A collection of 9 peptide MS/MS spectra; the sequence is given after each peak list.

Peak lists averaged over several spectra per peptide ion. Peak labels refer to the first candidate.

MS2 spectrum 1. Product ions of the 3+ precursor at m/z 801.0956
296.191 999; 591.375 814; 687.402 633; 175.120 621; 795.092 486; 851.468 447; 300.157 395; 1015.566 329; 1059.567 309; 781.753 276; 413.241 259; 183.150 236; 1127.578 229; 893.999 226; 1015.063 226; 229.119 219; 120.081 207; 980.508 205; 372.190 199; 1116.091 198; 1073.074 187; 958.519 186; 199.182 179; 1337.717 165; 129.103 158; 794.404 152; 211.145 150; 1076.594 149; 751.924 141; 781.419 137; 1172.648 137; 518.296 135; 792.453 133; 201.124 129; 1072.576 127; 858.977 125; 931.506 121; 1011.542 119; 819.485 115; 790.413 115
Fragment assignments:
  175.120 y(1)+
  591.375 y(4)+
  296.191 y(4)++
  819.485 y(6)+
  1076.594 y(8)+
  687.402 y(11)++
  751.924 y(12)++
  893.999 y(15)++
  958.519 y(16)++
  1015.063 y(17)++
  1072.576 y(18)++
  1116.091 y(19)++
  931.506 y(7)-NH3+
  1059.567 y(8)-NH3+
  1172.648 y(9)-NH3+
  792.453 y(13)-H2O++
  795.092 parent-H2O+++
  201.124 int DL-CO
  229.119 int DL
  300.157 int VEA
  413.241 int VEAL
  120.081 immonium F
  1015.566 y(17)++ isotope
  1073.074 y(18)++ isotope
Rank 1: [+42.0106]-KSDLEANVEALIQEIDFLRR
Match confidence: secure
PTMs: acetylation on the N-terminus

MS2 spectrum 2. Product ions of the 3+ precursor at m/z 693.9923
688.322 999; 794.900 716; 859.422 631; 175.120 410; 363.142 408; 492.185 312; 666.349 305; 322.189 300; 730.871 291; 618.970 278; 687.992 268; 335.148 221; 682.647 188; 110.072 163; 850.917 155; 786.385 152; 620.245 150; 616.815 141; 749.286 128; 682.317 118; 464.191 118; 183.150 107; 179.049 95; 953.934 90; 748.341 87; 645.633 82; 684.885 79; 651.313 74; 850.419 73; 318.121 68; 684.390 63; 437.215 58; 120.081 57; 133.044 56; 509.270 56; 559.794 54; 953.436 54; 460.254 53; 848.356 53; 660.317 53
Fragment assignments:
  175.120 y(1)+
  460.254 y(4)+
  748.341 y(6)+
  509.270 y(8)++
  559.794 y(9)++
  616.815 y(10)++
  666.349 y(11)++
  730.871 y(12)++
  794.900 y(13)++
  859.422 y(14)++
  618.970 y(15)+++
  363.142 b(3)+
  492.185 b(4)+
  620.245 b(5)+
  749.286 b(6)+
  848.356 b(7)+
  953.436 b(16)++
  786.385 y(13)-NH3++
  850.419 y(14)-H2O++
  335.148 a(3)+
  464.191 a(4)+
  687.992 parent-H2O+++
  688.322 parent-NH3+++
  110.072 immonium H
  133.044 immonium C(cam)
  953.934 b(16)++ isotope
Rank 1: Q[-17.0265]NHEQEVNTLRC[+57.0215]QLGDR
Match confidence: secure
PTMs: cyclisation to pyroglutamate on Q1 and carbamidomethylation on C12

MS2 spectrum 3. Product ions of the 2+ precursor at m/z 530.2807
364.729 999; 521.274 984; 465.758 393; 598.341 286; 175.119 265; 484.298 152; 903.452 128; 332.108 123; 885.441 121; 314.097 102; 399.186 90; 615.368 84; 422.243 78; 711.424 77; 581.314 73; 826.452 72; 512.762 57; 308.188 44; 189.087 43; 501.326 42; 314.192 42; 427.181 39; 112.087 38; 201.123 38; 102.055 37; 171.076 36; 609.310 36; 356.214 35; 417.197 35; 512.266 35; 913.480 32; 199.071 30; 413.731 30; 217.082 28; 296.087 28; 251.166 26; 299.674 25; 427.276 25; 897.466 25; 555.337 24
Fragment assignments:
  175.119 y(1)+
  501.326 y(4)+
  251.166 y(4)++
  615.368 y(5)+
  308.188 y(5)++
  364.729 y(6)++
  422.243 y(7)++
  465.758 y(8)++
  217.082 b(2)+
  332.108 b(3)+
  885.441 b(8)+
  314.192 y(2)-NH3+
  427.276 y(3)-NH3+
  484.298 y(4)-NH3+
  598.341 y(5)-NH3+
  299.674 y(5)-NH3++
  711.424 y(6)-NH3+
  356.214 y(6)-NH3++
  826.452 y(7)-NH3+
  413.731 y(7)-NH3++
  913.480 y(8)-NH3+
  199.071 b(2)-H2O+
  314.097 b(3)-H2O+
  427.181 b(4)-H2O+
  102.055 a(1)+
  189.087 a(2)+
  521.274 parent-H2O++
  112.087 immonium R-NH3
Rank 1: ESDINGLRR
Match confidence: secure
PTMs: none

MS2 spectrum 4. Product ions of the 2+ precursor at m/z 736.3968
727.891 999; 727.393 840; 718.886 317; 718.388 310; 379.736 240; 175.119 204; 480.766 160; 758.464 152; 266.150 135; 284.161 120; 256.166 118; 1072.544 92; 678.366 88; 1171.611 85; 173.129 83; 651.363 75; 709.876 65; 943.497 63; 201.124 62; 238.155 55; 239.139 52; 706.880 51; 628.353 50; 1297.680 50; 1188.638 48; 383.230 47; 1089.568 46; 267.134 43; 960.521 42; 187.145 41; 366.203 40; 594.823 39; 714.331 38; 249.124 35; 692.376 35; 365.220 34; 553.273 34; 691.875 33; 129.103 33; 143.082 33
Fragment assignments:
  175.119 y(1)+
  758.464 y(6)+
  379.736 y(6)++
  960.521 y(8)+
  480.766 y(8)++
  1089.568 y(9)+
  1188.638 y(10)+
  594.823 y(10)++
  651.363 y(11)++
  284.161 b(2)+
  383.230 b(3)+
  714.331 b(6)+
  1297.680 b(11)+
  628.353 y(5)-NH3+
  943.497 y(8)-NH3+
  1072.544 y(9)-NH3+
  1171.611 y(10)-NH3+
  266.150 b(2)-H2O+
  267.134 b(2)-NH3+
  365.220 b(3)-H2O+
  366.203 b(3)-NH3+
  143.082 a(1)+
  256.166 a(2)+
  727.393 parent-H2O++
  727.891 parent-NH3++
  173.129 int SL-CO
  201.124 int SL
Rank 1: [+42.0106]-QLVESDINSLRR
Match confidence: secure
PTMs: acetylation on the N-terminus

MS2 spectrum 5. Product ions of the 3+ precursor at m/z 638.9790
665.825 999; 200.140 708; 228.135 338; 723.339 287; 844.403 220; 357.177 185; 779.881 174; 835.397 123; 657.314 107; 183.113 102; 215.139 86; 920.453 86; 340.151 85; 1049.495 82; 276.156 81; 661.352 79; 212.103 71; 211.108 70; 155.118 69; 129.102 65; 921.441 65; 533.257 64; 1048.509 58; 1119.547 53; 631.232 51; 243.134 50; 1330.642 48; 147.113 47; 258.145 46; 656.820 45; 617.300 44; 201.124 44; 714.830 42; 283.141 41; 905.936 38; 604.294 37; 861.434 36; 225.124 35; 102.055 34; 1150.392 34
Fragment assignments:
  147.113 y(1)+
  276.156 y(2)+
  533.257 y(4)+
  661.352 y(5)+
  920.453 y(7)+
  1048.509 y(8)+
  1119.547 y(9)+
  617.300 y(10)++
  1330.642 y(11)+
  665.825 y(11)++
  723.339 y(12)++
  779.881 y(13)++
  844.403 y(14)++
  228.135 b(2)+
  357.177 b(3)+
  129.102 y(1)-H2O+
  258.145 y(2)-H2O+
  656.820 y(11)-H2O++
  657.314 y(11)-NH3++
  714.830 y(12)-NH3++
  835.397 y(14)-H2O++
  211.108 b(2)-NH3+
  340.151 b(3)-NH3+
  200.140 a(2)+
  212.103 int PN
  215.139 int LE-CO
  225.124 int LE-H2O
  243.134 int LE
  283.141 int PNA
  102.055 immonium E
  921.441 y(7)+ isotope
Rank 1: NLEIDPNAQC[+57.0215]VKQEEK
Match confidence: secure
PTMs: carbamidomethylation on C10

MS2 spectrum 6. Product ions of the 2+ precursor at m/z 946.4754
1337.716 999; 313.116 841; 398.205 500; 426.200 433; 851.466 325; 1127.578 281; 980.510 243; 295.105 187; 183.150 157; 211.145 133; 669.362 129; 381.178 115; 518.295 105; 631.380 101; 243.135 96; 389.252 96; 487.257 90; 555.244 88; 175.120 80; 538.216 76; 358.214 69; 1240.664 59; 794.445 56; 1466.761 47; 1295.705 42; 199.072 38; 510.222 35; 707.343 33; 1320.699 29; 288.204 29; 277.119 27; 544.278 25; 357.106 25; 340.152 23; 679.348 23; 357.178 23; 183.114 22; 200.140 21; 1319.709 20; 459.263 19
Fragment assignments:
  175.120 y(1)+
  288.204 y(2)+
  389.252 y(3)+
  518.295 y(4)+
  631.380 y(5)+
  794.445 y(6)+
  851.466 y(7)+
  980.510 y(8)+
  1127.578 y(9)+
  1240.664 y(10)+
  1337.716 y(11)+
  669.362 y(11)++
  1466.761 y(12)+
  199.072 b(2)+
  313.116 b(3)+
  426.200 b(4)+
  555.244 b(5)+
  1319.709 y(11)-H2O+
  1320.699 y(11)-NH3+
  295.105 b(3)-H2O+
  538.216 b(5)-NH3+
  398.205 a(4)+
  183.150 int PL-CO
  211.145 int PL
  243.135 int LE
  277.119 int FE
  357.178 int NLE
  358.214 int PLF
  487.257 int EPLF
  544.278 int PLFEG
  707.343 int PLFEGY
Rank 1: Q[-17.0265]SNLEPLFEGYIETLR
Match confidence: secure
PTMs: cyclisation to pyroglutamate on Q1

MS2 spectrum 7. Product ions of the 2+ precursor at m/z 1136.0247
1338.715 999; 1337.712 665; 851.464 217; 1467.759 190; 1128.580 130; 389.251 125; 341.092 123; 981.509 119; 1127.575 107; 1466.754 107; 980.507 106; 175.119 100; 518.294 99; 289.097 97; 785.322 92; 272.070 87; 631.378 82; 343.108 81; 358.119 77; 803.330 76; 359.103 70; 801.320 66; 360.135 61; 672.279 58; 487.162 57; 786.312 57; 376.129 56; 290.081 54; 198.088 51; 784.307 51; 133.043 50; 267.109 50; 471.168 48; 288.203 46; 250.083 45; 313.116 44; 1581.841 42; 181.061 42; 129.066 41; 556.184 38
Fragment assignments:
  175.119 y(1)+
  288.203 y(2)+
  389.251 y(3)+
  518.294 y(4)+
  631.378 y(5)+
  851.464 y(7)+
  980.507 y(8)+
  1127.575 y(9)+
  1337.712 y(11)+
  1466.754 y(12)+
  358.119 int C[+57.0215]QS-H2O
  376.129 int C[+57.0215]QS
  133.043 immonium C(cam)
  981.509 y(8)+ isotope
  1128.580 y(9)+ isotope
  1338.715 y(11)+ isotope
  1467.759 y(12)+ isotope
Rank 1: [+42.0106]-C[+57.0215]C[+57.0215]QSNLEPLFEGYIETLR
Match confidence: secure
PTMs: acetylation on the N-terminus, carbamidomethylation on C1 and carbamidomethylation on C2

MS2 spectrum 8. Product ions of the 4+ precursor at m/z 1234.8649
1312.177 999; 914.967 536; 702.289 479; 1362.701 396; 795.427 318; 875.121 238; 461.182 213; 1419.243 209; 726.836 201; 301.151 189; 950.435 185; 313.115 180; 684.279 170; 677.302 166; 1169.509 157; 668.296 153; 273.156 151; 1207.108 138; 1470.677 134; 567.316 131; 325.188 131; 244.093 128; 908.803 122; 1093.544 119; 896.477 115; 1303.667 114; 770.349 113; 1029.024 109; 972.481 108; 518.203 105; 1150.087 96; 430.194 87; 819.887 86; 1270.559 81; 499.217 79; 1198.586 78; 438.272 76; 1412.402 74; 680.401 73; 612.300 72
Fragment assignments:
  914.967 y(15)++
  972.481 y(16)++
  1029.024 y(17)++
  1093.544 y(18)++
  1150.087 y(19)++
  1207.108 y(20)++
  1312.177 y(22)++
  875.121 y(22)+++
  1362.701 y(23)++
  908.803 y(23)+++
  1419.243 y(24)++
  1412.402 y(37)+++
  301.151 b(4)+
  461.182 b(5)+
  518.203 b(6)+
  702.289 b(8)+
  1169.509 b(12)+
  1270.559 b(13)+
  1470.677 b(15)+
  1198.586 y(20)-NH3++
  1303.667 y(22)-NH3++
  684.279 b(8)-H2O+
  273.156 a(4)+
  244.093 int NE
  325.188 int PLN
  430.194 int SVNE
  438.272 int PLNL
  567.316 int PLNLE
  680.401 int PLNLEI
Rank 1: SGGVC[+57.0215]GPSPPC[+57.0215]ITTVSVNESLLTPLNLEIDPNAQC[+57.0215]VKQEEKEQIK
Match confidence: probable
PTMs: carbamidomethylation on C5, carbamidomethylation on C11 and carbamidomethylation on C35

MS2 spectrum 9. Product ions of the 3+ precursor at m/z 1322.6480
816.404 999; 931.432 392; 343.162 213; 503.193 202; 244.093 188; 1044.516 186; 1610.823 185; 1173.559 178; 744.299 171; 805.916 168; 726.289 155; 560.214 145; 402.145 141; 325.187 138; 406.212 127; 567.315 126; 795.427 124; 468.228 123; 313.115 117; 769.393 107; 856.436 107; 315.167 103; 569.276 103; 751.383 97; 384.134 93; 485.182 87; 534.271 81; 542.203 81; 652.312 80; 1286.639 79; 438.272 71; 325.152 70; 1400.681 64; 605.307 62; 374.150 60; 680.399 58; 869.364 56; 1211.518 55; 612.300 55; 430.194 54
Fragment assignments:
  406.212 y(3)+
  534.271 y(4)+
  605.307 y(5)+
  816.404 y(7)+
  931.432 y(8)+
  1044.516 y(9)+
  1173.559 y(10)+
  1286.639 y(11)+
  1400.681 y(12)+
  1610.823 y(14)+
  805.916 y(14)++
  856.436 y(15)++
  244.093 b(3)+
  343.162 b(4)+
  503.193 b(5)+
  560.214 b(6)+
  744.299 b(8)+
  1211.518 b(12)+
  325.152 b(4)-H2O+
  485.182 b(5)-H2O+
  542.203 b(6)-H2O+
  726.289 b(8)-H2O+
  315.167 a(4)+
  325.187 int PLN
  374.150 int GGVC[+57.0215]
  402.145 int C[+57.0215]GPS
  430.194 int SVNE
  438.272 int PLNL
  468.228 int PPC[+57.0215]I
  567.315 int PLNLE
  569.276 int PPC[+57.0215]IT
  652.312 int PSPPC[+57.0215]I
  680.399 int PLNLEI
Rank 1: [+42.0106]-SGGVC[+57.0215]GPSPPC[+57.0215]ITTVSVNESLLTPLNLEIDPNAQC[+57.0215]VK
Match confidence: probable
PTMs: acetylation on the N-terminus, carbamidomethylation on C5, carbamidomethylation on C11 and carbamidomethylation on C35

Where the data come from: Taxonomy: Homo sapiens. Note that fragmentation was by HCD.